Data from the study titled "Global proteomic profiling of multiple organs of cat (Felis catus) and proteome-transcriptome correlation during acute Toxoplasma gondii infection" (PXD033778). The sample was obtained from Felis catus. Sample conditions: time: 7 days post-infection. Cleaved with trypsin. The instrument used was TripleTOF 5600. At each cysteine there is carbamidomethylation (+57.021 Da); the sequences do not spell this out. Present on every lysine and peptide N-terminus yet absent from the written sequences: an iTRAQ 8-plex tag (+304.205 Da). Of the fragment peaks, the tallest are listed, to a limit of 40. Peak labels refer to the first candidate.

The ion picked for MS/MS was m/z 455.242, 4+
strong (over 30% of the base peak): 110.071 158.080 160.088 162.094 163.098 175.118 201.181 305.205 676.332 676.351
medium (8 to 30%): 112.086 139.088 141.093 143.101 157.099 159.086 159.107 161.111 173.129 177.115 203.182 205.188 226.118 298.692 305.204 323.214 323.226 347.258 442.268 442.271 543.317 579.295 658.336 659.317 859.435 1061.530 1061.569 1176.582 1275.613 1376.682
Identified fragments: y1 +R (175.118), y3^2 +FE (226.118), y5 +GA (579.295), y6 +P (676.332), y9 +QTR (1061.530), y10 +D (1176.582), y12 +TV (1376.682), b1 +H (442.271), b2 +T (543.317), y6-18 (658.336), y6-17 (659.317), imm. H (110.071), imm. R-17 (112.086)
Rank 1: HTVDQTRPGAFER (confidence 99%)
PTMs: only the fixed ones | Elemental formula: C71[13C]7H124N25[15N]O24 | Calculated mass: 1816.9487 Da | Explained intensity: 33% | Backbone bonds with an ion: 8 of 12 | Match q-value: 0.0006 | Stretches of unproven order: Q5-R7, G9-A10, F11-E12